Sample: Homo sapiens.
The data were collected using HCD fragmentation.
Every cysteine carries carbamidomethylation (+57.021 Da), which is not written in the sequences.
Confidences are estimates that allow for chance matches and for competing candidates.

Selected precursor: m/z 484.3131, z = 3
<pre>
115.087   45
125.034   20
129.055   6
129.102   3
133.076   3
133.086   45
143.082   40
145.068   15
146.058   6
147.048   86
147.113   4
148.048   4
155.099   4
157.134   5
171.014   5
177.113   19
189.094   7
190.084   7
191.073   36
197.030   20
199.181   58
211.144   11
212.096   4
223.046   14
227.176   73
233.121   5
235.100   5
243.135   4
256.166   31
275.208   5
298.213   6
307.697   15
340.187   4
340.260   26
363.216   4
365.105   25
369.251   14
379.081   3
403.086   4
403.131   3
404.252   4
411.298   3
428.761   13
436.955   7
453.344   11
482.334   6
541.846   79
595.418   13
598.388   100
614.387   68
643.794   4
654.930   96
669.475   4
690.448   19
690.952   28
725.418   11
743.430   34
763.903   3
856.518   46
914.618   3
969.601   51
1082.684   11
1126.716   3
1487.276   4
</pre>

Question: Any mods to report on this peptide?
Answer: No, there is none to report.

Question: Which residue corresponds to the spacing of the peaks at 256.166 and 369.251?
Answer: The gap amounts to 113.085; the matching residue is leucine or isoleucine (L/I) at residue mass 113.084.

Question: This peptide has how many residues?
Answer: 13 residues long.

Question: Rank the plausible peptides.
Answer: AAILILLEPIEKK (confidence 0.99)

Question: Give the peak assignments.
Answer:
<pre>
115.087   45 [a(2)]
125.034   20 [?]
129.055   6 [?]
129.102   3 [y(1)-H2O]
133.076   3 [?]
133.086   45 [?]
143.082   40 [b(2)]
145.068   15 [?]
146.058   6 [?]
147.048   86 [?]
147.113   4 [y(1)]
148.048   4 [?]
155.099   4 [?]
157.134   5 [?]
171.014   5 [?]
177.113   19 [?]
189.094   7 [?]
190.084   7 [?]
191.073   36 [?]
197.030   20 [?]
199.181   58 [int. IL-CO]
211.144   11 [int. PI]
212.096   4 [?]
223.046   14 [?]
227.176   73 [int. IL]
233.121   5 [?]
235.100   5 [?]
243.135   4 [int. LE]
256.166   31 [b(3)]
275.208   5 [y(2)]
298.213   6 [int. AIL]
307.697   15 [y(5)++]
340.187   4 [int. LEP]
340.260   26 [int. ILI]
363.216   4 [y(6)-H2O++]
365.105   25 [?]
369.251   14 [b(4)]
379.081   3 [?]
403.086   4 [?]
403.131   3 [?]
404.252   4 [y(3)]
411.298   3 [int. AILI]
428.761   13 [y(7)++]
436.955   7 [y(11)+++]
453.344   11 [int. ILIL]
482.334   6 [b(5)]
541.846   79 [y(9)++]
595.418   13 [b(6)]
598.388   100 [y(10)++]
614.387   68 [y(5)]
643.794   4 [?]
654.930   96 [y(11)++]
669.475   4 [?]
690.448   19 [y(12)++]
690.952   28 [y(12)++ isotope]
725.418   11 [y(6)-H2O]
743.430   34 [y(6)]
763.903   3 [?]
856.518   46 [y(7)]
914.618   3 [?]
969.601   51 [y(8)]
1082.684   11 [y(9)]
1126.716   3 [?]
1487.276   4 [?]
</pre>